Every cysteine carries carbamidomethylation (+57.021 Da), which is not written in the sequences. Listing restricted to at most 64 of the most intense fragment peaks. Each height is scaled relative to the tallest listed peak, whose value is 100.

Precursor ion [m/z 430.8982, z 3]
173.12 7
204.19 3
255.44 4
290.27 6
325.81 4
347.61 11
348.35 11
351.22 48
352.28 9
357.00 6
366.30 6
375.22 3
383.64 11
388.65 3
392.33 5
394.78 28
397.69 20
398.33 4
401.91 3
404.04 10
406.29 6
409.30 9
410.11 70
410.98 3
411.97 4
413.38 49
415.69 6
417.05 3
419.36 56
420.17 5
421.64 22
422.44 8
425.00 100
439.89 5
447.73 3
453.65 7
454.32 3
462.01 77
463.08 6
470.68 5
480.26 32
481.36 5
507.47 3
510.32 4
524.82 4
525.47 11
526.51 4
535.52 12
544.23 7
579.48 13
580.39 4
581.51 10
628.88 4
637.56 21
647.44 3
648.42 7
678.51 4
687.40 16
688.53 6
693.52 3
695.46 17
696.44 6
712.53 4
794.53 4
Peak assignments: none made
Rank 1: unidentified
Neutral mass: 1289.673 Da

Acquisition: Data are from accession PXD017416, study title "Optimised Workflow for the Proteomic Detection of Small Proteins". The sample is from Bacillus subtilis subsp. subtilis str. 168. Experimental condition: strain: 168 trp+; material: cells (intracellular proteins); extract: Lys-C digest; method: LTQ Orbitrap Elite, CID. Spectra were acquired by CID fragmentation. Fragment tolerance: 0.5 m/z.